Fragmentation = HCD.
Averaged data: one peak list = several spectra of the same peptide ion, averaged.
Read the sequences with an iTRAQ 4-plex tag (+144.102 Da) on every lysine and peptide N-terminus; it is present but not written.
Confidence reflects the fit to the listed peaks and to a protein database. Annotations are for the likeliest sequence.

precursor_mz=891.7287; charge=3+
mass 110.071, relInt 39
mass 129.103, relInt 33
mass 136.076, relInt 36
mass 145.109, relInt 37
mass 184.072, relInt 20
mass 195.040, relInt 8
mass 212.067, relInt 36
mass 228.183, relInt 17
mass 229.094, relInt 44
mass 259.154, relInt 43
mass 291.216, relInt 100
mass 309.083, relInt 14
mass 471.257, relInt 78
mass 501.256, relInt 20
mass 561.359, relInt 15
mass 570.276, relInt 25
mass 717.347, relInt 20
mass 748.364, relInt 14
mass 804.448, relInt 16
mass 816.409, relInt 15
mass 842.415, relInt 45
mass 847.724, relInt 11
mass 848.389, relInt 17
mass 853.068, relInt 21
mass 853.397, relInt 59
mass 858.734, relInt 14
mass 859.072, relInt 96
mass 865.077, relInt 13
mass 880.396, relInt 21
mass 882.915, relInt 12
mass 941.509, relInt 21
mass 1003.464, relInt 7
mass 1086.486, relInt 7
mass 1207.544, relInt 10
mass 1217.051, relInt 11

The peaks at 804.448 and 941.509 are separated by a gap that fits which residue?
The difference is 137.061, which corresponds to histidine (H), residue mass 137.059.

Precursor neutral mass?
Evaluating 3 × (m/z − 1.00728) gives 2672.164 Da.

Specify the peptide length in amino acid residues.
19 residues long.

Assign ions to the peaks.
291.216 [y(1)]; 561.359 [y(3)]; 804.448 [y(5)]; 941.509 [y(6)]; 471.257 [y(6)(2+)]; 880.396 [y(13)(2+)]; 1003.464 [y(15)(2+)]; 259.154 [b(1)]; 501.256 [b(3)]; 570.276 [b(4)-H3PO4]; 717.347 [b(5)-H3PO4]; 816.409 [b(6)-H3PO4]; 859.072 [p-H3PO4(3+)]; 229.094 [internal-NN]; 110.071 [H immonium]; 145.109 [cleaved tag]

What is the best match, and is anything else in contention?
NQNS(+79.97)FVMNNETNDHNENRK
Certainty: 99%
Other candidates: none

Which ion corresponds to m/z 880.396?
m/z 880.396: y(13)(2+), the last 13 residues (MNNETNDHNENRK), charge 2+.

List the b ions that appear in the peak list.
b1 and b3.

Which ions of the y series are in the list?
y1, y3, y5, y6, y13 and y15.